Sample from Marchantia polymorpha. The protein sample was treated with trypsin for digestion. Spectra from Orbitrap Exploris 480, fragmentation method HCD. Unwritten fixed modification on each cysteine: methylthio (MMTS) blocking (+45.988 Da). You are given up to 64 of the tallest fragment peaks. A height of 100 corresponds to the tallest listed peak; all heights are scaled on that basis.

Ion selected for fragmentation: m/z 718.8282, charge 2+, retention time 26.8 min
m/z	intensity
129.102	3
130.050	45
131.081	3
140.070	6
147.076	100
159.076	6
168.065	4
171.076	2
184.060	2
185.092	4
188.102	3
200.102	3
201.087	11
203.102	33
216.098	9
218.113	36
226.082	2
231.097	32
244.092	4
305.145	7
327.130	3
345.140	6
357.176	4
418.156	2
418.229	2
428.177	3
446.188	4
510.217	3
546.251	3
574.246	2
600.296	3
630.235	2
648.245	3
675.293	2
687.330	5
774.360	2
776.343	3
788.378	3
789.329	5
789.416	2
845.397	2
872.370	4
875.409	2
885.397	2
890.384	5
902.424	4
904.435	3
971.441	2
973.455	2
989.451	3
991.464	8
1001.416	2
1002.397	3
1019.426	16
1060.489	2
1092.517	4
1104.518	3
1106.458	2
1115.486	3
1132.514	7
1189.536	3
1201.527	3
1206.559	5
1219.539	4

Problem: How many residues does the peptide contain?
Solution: Peptide length = 13 residues.

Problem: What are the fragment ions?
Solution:
- 147.076: y1 +Q
- 218.113: y2 +A
- 305.145: y3 +S
- 418.229: y4 +L
- 789.416: y7 +KNE
- 904.435: y8 +D
- 991.464: y9 +S
- 1092.517: y10 +T
- 1206.559: y11 +N
- 231.097: b2 +TE
- 345.140: b3 +N
- 446.188: b4 +T
- 648.245: b6 +SD
- 776.343: b7 +K
- 890.384: b8 +N
- 1019.426: b9 +E
- 510.217: b9 2+
- 1132.514: b10 +L
- 1219.539: b11 +S
- 130.050: y1-NH3
- 200.102: y2-H2O
- 201.087: y2-NH3
- 973.455: y9-H2O
- 1189.536: y11-NH3
- 327.130: b3-H2O
- 428.177: b4-H2O
- 630.235: b6-H2O
- 872.370: b8-H2O
- 1001.416: b9-H2O
- 1002.397: b9-NH3
- 1115.486: b10-NH3
- 1201.527: b11-H2O
- 203.102: a2
- 1104.518: a10
- 131.081: int(SA-CO)
- 159.076: int(SA)
- 188.102: int(NT-CO)
- 216.098: int(NT)
- 226.082: int(EN-H2O)
- 244.092: int(EN)
- 357.176: int(NEL)
- 418.156: int(NTSD)

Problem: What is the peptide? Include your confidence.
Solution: TENTSDKNELSAQ (confident)